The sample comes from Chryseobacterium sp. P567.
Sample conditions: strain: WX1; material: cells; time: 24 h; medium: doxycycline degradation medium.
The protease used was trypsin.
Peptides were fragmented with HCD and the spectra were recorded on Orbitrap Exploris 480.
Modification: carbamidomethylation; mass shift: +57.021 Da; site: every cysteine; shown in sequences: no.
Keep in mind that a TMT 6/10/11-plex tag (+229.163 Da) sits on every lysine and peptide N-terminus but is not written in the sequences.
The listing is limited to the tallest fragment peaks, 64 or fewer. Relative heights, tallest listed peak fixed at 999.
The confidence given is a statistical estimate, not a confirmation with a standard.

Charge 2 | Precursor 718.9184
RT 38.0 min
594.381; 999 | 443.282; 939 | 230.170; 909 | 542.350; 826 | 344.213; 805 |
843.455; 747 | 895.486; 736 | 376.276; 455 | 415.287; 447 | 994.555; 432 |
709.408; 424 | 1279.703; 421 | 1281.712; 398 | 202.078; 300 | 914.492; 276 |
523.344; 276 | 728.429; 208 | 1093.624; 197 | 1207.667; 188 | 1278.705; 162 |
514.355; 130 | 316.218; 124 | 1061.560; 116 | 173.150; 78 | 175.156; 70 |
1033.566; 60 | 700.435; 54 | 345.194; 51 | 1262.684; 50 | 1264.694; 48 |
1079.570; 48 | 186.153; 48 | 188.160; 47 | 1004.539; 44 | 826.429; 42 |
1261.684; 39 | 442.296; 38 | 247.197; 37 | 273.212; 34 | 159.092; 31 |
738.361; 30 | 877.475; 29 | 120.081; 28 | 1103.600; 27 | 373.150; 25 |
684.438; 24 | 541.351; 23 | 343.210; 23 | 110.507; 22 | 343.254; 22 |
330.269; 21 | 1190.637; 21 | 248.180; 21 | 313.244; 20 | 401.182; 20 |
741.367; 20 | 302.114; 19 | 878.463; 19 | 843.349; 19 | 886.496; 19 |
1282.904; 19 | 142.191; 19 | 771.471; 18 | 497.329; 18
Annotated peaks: y1 376.276, y2 523.344, y3 594.381, y4 709.408, y5 895.486, y6 994.555, y7 1093.624, b1 344.213, b2 443.282, b3 542.350, b4 728.429, b5 843.455, b6 914.492, b7 1061.560, y5-H2O 877.475, y5-NH3 878.463, b5-NH3 826.429, a1 316.218, a2 415.287, a3 514.355, a4 700.435, a6 886.496, a7 1033.566, internal WD 302.114, internal WDA 373.150, internal VWD 401.182, immonium F 120.081, immonium W 159.092, intact tag 230.170
Sequences that fit:
1) NVVWDAFK, probability 99%
Mods: only the fixed ones; Chemical formula: C63[13C]8H107N13[15N]2O16; Calculated monoisotopic mass: 1435.8229 Da; Explained intensity: 79%; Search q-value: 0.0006